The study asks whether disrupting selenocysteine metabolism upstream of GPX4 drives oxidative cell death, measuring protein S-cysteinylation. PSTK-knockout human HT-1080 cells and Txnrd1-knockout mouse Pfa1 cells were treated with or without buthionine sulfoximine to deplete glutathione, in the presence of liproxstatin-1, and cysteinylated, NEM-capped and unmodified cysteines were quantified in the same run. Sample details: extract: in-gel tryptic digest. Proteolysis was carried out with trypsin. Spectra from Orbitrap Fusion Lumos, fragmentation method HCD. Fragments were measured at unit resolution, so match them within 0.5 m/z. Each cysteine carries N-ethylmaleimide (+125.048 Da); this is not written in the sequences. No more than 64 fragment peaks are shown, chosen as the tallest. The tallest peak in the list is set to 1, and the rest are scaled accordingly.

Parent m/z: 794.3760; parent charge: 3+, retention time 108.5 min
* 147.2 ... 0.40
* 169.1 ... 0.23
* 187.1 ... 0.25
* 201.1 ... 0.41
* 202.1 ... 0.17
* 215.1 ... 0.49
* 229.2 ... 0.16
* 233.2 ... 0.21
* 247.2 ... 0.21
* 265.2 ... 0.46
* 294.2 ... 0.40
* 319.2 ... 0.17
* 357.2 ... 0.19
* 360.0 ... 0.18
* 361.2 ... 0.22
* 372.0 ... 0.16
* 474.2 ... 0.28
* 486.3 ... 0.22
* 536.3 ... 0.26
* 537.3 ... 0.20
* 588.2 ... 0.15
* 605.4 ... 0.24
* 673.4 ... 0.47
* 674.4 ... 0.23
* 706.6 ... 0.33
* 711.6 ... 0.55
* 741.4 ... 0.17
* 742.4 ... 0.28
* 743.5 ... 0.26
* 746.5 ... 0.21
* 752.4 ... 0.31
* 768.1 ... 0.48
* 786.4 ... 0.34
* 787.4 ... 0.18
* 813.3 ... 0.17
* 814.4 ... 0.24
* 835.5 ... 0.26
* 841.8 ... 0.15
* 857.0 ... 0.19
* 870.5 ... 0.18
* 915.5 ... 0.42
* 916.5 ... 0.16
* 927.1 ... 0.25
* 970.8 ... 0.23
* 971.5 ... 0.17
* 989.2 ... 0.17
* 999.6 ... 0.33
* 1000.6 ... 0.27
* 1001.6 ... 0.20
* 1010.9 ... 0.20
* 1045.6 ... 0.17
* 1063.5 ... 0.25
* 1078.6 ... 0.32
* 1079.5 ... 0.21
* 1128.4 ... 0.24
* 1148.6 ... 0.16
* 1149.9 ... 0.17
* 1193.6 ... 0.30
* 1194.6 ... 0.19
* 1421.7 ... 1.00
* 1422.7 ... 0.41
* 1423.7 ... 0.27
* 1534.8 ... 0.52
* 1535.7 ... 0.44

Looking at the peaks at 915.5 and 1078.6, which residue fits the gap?
For a gap of 163.1, the match is tyrosine (Y), with residue mass 163.1.

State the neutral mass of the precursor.
Using (m/z − 1.00728) × 3, the mass is 2380.106 Da.

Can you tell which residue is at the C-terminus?
K, that is, lysine.

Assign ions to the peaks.
147.2 y1 +K, 294.2 y2 +F, 536.3 y4 +EL, 673.4 y5 +H, 786.4 y6 +L, 915.5 y7 +E, 1078.6 y8 +Y, 1193.6 y9 +D, 1421.7 y10 +C, 711.6 y10^2, 1534.8 y11 +I, 768.1 y11^2, 841.8 y12^2 +F, 927.1 y14^2 +NG, 970.8 y15^2 +S, 215.1 b2 +VD, 265.2 b5^2 +LNS, 187.1 a2, 674.4 y5 M+1, 787.4 y6 M+1, 916.5 y7 M+1, 1079.5 y8 M+1, 1194.6 y9 M+1, 1422.7 y10 M+1, 1535.7 y11 M+1

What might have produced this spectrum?
VDLNSNGFICDYELHELFK
Confidence in the match: firm